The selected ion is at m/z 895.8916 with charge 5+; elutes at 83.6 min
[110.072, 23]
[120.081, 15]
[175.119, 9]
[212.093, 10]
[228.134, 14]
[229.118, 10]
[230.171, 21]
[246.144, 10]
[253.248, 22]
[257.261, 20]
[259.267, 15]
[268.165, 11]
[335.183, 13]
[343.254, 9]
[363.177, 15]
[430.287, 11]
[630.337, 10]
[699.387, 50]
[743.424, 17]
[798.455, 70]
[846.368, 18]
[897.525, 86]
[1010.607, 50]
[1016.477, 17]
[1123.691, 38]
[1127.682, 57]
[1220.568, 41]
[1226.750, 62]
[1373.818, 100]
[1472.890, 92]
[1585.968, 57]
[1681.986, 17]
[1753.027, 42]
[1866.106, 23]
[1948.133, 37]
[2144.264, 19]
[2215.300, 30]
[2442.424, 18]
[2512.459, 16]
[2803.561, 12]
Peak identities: 175.119 [y1+]; 846.368 [y7+]; 1016.477 [y9+]; 1220.568 [y11+]; 1127.682 [b7+]; 1226.750 [b8+]; 1373.818 [b9+]; 1472.890 [b10+]; 1585.968 [b11+]; 1948.133 [b15+]; 2144.264 [b17+]; 2215.300 [b18+]; 2442.424 [b20+]; 897.525 [b14-NH3++]; 228.134 [int IN]; 229.118 [int DL]; 268.165 [int PVA]; 363.177 [int PAGH]; 110.072 [immonium H]; 120.081 [immonium F]; 230.171 [tag ion]
Assignment: (tmt)-AK(tmt)LSPGDVFVIPAGHPVAINASSDLNLIGFGINAENNER - 0.90
PTMs: a TMT 6/10/11-plex tag on the N-terminus and a TMT 6/10/11-plex tag on K2
Theoretical neutral mass: 4474.4014 Da
Matched intensity: 62%
Bonds covered: 13 of 38
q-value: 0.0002

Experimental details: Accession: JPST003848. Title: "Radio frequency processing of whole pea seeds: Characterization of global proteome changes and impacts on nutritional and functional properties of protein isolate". Origin (species): Lathyrus oleraceus subsp. oleraceus. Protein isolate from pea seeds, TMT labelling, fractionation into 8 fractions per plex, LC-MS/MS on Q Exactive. Conditions of this sample: material: seed protein isolate. Protein cleavage by trypsin. Measured on Q Exactive.